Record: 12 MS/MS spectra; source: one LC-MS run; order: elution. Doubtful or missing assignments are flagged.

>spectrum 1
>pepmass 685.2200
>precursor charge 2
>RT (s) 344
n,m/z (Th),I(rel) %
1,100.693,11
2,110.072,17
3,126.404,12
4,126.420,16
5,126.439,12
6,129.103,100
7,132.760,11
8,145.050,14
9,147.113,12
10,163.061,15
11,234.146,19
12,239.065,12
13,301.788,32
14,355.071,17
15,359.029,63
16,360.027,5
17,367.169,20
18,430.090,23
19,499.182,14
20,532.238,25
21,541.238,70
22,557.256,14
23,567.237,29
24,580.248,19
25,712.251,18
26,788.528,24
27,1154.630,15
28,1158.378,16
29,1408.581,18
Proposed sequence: not identified

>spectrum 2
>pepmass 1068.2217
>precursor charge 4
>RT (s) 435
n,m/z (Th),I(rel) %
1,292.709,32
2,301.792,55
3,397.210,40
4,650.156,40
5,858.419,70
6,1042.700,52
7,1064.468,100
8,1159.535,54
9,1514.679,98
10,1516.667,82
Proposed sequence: none found

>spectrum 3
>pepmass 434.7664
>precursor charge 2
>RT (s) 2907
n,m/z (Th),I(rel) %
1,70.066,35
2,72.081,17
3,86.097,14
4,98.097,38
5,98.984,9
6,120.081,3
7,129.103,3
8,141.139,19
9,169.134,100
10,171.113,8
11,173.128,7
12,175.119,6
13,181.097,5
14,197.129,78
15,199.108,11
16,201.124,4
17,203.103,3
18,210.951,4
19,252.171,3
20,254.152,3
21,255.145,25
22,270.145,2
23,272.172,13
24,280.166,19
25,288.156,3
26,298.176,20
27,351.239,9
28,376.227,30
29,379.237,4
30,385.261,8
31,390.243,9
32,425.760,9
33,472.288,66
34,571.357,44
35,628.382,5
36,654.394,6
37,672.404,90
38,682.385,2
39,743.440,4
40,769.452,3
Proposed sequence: unknown

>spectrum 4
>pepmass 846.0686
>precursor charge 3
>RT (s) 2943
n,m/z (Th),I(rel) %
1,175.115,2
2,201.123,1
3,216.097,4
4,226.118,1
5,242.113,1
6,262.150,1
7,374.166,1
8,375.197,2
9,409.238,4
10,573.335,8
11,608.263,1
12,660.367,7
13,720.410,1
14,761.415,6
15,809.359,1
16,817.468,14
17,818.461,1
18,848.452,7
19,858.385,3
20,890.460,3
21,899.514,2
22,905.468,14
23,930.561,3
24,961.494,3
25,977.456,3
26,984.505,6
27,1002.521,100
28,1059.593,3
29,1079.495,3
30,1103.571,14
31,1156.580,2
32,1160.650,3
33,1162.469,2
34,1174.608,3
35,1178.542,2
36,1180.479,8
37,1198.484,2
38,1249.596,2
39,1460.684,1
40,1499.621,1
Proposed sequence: unassigned

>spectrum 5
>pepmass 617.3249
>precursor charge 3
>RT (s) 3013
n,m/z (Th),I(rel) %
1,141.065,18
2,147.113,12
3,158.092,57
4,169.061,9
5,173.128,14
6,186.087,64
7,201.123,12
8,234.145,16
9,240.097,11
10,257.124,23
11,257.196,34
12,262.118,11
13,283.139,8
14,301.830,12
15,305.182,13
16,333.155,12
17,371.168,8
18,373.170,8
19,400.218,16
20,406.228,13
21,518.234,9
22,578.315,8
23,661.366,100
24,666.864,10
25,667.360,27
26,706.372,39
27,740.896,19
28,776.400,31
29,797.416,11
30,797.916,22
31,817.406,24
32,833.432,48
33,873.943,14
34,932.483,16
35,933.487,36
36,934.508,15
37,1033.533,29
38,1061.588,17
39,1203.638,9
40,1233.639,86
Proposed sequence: no reliable match
Several fragments fit a peptide of similar m/z: NAANFVGDKVQGATATASK (3+), giving 147.11 y1; 186.09 b2; 234.15 y2; 257.12 b3; 305.18 y3; 371.17 b4; 406.23 y4; 518.23 b5; 578.32 y6; 706.37 y8; 1061.59 y11; 1233.64 y13

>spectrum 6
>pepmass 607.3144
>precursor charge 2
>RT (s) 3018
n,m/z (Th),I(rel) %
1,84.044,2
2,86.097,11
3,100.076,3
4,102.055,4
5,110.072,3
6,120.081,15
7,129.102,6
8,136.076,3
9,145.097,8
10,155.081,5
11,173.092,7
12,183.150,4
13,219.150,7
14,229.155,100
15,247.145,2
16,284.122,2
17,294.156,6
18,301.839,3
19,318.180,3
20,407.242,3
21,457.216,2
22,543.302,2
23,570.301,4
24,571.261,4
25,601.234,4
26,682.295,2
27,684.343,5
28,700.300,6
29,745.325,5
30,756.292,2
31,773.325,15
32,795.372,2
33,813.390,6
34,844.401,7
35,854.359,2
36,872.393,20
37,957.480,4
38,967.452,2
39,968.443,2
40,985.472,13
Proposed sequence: no confident match

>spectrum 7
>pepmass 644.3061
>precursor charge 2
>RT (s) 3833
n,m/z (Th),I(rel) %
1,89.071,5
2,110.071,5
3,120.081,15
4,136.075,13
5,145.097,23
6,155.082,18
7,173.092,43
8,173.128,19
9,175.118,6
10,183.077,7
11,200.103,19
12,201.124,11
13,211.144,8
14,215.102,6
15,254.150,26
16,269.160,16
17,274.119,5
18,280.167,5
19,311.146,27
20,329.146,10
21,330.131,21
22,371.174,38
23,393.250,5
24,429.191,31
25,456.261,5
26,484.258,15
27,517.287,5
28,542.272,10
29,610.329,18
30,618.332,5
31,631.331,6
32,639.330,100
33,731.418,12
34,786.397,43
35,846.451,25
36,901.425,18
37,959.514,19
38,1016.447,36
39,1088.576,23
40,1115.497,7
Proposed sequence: none found

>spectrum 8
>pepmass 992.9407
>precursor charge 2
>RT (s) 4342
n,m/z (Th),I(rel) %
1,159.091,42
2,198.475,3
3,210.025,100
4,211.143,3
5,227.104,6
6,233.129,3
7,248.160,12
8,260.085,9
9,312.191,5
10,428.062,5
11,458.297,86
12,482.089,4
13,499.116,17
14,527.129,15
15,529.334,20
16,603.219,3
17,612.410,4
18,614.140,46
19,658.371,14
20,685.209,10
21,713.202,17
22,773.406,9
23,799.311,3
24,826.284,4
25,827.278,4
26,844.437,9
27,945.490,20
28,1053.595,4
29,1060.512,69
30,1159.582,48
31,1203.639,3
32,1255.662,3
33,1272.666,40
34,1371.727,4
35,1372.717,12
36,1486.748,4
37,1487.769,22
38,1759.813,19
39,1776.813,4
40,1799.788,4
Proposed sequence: no reliable match

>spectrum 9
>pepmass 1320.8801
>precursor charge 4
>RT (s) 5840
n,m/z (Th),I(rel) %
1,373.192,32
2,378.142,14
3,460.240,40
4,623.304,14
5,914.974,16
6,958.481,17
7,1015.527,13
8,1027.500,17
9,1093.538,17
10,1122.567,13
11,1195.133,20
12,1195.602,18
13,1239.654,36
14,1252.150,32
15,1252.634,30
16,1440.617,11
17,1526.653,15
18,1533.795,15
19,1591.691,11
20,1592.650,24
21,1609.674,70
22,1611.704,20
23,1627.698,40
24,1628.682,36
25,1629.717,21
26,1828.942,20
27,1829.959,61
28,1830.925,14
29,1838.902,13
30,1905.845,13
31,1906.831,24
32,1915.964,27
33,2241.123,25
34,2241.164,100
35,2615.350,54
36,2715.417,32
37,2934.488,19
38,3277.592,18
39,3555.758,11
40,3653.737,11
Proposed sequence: no reliable match

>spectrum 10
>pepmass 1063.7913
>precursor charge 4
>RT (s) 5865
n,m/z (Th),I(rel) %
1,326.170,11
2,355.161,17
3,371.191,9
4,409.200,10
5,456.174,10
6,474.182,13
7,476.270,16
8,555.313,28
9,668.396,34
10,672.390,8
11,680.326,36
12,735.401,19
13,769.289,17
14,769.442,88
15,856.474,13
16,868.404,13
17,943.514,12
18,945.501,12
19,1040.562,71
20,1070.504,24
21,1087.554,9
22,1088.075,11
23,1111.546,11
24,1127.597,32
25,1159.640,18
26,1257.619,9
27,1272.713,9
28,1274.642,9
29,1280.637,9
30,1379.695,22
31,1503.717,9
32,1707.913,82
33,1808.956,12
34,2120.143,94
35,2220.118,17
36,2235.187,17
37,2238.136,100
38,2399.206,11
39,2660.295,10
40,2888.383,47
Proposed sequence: none found
Several fragments fit a peptide of similar m/z: LALQEIPIDPEQPM[+15.9949]FDYDPLTTPGGSHITNQSIAAVSLR (4+), giving 555.31 b5; 668.40 b6; 1159.64 y11; 1707.91 y17; 1808.96 y18; 2120.14 y21

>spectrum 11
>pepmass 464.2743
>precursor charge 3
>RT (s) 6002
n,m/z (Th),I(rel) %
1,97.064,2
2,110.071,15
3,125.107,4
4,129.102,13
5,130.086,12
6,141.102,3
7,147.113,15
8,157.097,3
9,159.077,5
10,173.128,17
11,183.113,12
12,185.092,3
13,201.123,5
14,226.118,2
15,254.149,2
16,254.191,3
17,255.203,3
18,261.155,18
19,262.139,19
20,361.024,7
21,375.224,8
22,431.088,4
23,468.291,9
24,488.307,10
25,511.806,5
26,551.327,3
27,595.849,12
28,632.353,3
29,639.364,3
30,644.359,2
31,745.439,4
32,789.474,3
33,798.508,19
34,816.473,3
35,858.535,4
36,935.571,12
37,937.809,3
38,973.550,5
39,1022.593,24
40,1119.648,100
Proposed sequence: none found

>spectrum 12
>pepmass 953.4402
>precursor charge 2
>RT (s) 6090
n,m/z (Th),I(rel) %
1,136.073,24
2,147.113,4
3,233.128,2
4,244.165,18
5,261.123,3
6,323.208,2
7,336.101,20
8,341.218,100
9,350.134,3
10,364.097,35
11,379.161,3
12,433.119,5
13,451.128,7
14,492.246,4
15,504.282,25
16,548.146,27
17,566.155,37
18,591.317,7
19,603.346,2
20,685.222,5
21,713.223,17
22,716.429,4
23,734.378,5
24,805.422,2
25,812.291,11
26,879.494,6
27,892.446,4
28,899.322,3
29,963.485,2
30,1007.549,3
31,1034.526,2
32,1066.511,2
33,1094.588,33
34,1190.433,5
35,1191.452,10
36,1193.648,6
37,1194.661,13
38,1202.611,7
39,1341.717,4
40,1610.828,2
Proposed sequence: unidentified

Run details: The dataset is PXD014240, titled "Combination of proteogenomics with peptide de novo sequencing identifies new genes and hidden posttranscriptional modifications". Derived from Sordaria macrospora. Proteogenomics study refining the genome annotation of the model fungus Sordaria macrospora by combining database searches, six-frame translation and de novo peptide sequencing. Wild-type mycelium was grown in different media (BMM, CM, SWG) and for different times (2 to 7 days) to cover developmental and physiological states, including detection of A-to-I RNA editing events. Sample conditions: strain: R19027 (wild type); genotype: wild type; genome: PRJNA391581; material: mycelium; time: 7 days; medium: BMM liquid medium; method: trypsin digestion, pH 8. Proteins were digested with trypsin.